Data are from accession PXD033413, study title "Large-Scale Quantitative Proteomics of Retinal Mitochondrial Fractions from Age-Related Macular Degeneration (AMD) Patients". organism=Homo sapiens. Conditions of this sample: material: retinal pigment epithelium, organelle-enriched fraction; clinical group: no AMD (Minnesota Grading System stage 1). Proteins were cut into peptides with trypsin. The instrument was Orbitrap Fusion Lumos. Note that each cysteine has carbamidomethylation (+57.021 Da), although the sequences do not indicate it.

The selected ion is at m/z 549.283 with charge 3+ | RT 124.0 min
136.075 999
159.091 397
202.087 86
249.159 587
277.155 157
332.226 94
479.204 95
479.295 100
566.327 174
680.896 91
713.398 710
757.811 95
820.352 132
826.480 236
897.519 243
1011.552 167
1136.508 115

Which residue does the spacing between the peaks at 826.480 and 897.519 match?
Observed difference: 71.039. Matching residue: alanine (A). Residue mass: 71.037.

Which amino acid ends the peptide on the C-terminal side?
That is lysine (K).

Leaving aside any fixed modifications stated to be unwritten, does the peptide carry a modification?
Modifications to report: none.

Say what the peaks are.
{"y3 +GKK": 332.226, "y4 +F": 479.295, "y5 +S": 566.327, "y6 +F": 713.398, "y7 +I": 826.480, "y8 +A": 897.519, "y9 +N": 1011.552, "b2 +YL": 277.155, "b7": 820.352, "a2": 249.159, "immonium Y": 136.075, "immonium W": 159.091}

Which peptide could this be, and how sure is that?
YLDGWNAIFSFGKK - 99%

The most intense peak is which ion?
Identity of m/z 136.075: immonium Y - the immonium ion of tyrosine.

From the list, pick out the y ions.
y3, y4, y5, y6, y7, y8 and y9.

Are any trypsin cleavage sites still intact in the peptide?
1 found, after K13.